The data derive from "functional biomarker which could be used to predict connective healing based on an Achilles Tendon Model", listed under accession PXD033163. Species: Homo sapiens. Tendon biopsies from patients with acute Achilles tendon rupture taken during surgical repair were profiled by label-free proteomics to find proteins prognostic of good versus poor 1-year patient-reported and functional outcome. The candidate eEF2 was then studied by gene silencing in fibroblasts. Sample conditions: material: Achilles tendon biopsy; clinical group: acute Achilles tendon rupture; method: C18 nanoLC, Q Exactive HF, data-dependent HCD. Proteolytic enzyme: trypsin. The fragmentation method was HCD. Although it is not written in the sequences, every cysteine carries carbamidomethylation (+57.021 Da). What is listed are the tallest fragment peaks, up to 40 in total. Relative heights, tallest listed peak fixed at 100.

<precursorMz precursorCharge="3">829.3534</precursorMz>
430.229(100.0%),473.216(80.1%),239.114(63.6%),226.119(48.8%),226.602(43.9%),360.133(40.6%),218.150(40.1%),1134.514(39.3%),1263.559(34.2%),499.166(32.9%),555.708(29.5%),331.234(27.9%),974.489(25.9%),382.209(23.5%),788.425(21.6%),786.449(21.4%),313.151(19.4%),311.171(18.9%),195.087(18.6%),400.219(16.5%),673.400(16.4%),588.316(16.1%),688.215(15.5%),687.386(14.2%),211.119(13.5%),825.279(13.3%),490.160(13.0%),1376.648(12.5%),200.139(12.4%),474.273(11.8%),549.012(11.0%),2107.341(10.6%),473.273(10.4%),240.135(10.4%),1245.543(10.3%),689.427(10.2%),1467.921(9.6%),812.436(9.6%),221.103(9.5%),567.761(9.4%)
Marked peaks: 218.150 (y2); 331.234 (y3); 673.400 (y6); 788.425 (y7); 974.489 (y9); 1134.514 (y10); 567.761 (y10++); 1263.559 (y11); 1376.648 (y12); 239.114 (b2); 688.215 (b5); 825.279 (b6); 499.166 (b8++); 555.708 (b9++); 200.139 (y2-H2O); 1245.543 (y11-H2O); 221.103 (b2-H2O); 490.160 (b8-H2O++); 211.119 (a2); 195.087 (HG internal)
Proposed peptides:
1. HTECCHGDLLECADDRADLAK: confident, 99%
Molecular formula: C98H156N32O38S3; Error: -1.5 ppm; Share of listed intensity explained: 47%; Cleavages seen: 12 of 20; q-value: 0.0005; Protein: Albumin (ALB, P02768); Residues: 266-286; Taxon: Homo sapiens; Cleavage: one end was not made by the enzyme